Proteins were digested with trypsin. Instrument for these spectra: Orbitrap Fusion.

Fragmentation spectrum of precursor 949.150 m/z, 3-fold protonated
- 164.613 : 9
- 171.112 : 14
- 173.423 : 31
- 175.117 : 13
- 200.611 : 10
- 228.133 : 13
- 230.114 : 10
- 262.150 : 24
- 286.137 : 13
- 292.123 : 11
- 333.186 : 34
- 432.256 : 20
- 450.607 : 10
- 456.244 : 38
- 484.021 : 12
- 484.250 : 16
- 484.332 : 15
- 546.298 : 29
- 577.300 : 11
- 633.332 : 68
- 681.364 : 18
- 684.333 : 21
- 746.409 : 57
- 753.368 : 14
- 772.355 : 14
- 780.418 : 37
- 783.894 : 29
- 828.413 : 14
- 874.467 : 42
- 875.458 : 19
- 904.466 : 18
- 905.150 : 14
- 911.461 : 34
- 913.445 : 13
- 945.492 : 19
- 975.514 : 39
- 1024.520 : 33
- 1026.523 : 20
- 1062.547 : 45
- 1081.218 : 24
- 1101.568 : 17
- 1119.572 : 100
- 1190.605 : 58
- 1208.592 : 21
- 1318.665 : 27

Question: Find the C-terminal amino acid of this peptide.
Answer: Arginine, i.e. R.

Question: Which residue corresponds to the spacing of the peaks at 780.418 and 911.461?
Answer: The residue matching the gap of 131.043 is methionine (M), residue mass 131.040.

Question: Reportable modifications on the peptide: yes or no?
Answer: None.

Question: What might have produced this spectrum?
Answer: AVGLDPQVMLDSISTGAAGSTQLSNVASR (0.99)

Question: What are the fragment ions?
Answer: 171.11 -> b2+ | 175.12 -> y1+ | 228.13 -> b3+ | 230.11 -> int. TQ | 262.15 -> y2+ | 286.14 -> int. GLD | 333.19 -> y3+ | 432.26 -> y4+ | 456.24 -> b5+ | 546.30 -> y5+ | 633.33 -> y6+ | 684.33 -> int. PQVMLD | 746.41 -> y7+ | 780.42 -> b8+ | 874.47 -> y8+ | 911.46 -> b9+ | 975.51 -> y9+ | 1062.55 -> y10+ | 1101.57 -> y11-H2O+ | 1119.57 -> y11+ | 1190.61 -> y12+ | 1208.59 -> b12-H2O+ | 1318.67 -> y14+

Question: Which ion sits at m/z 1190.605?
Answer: m/z 1190.605 is identified as y12+, representing the last 12 residues (AGSTQLSNVASR), charge 1+.